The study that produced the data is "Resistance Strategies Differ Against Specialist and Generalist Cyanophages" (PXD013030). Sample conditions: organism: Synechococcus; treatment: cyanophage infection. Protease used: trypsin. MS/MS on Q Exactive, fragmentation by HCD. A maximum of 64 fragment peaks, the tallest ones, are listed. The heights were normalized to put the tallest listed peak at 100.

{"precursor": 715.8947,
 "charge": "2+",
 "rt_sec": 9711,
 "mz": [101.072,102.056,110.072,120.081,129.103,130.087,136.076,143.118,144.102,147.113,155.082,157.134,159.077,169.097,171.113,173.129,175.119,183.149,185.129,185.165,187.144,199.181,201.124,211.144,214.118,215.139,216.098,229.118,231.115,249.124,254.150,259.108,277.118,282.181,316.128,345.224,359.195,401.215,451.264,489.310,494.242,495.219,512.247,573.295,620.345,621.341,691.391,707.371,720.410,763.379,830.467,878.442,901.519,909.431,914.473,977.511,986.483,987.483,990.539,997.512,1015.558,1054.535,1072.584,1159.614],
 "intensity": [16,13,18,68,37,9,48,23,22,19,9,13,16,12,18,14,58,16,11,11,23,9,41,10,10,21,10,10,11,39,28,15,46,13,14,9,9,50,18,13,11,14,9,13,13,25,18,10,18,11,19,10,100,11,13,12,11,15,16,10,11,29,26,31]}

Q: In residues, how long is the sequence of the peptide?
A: The peptide is 15 residues long.

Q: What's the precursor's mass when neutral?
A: It comes to 1429.775 Da, via (m/z − 1.00728) × 2.

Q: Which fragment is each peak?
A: 129.103 y(1)-18; 130.087 y(1)-17; 147.113 y(1); 159.077 b(2); 254.150 b(3)-18; 282.181 int. PLA; 359.195 b(4); 451.264 y(9)^2; 489.310 y(5); 512.247 b(6)-18; 620.345 y(6); 691.391 y(7); 707.371 parent-17^2; 901.519 y(9); 1015.558 y(10); 1072.584 y(11); 1159.614 y(12)

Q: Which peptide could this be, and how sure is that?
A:
1) GTLSGNPLAMTAGIK, probability 90%

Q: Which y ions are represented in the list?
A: y1, y5, y6, y7, y9, y10, y11 and y12.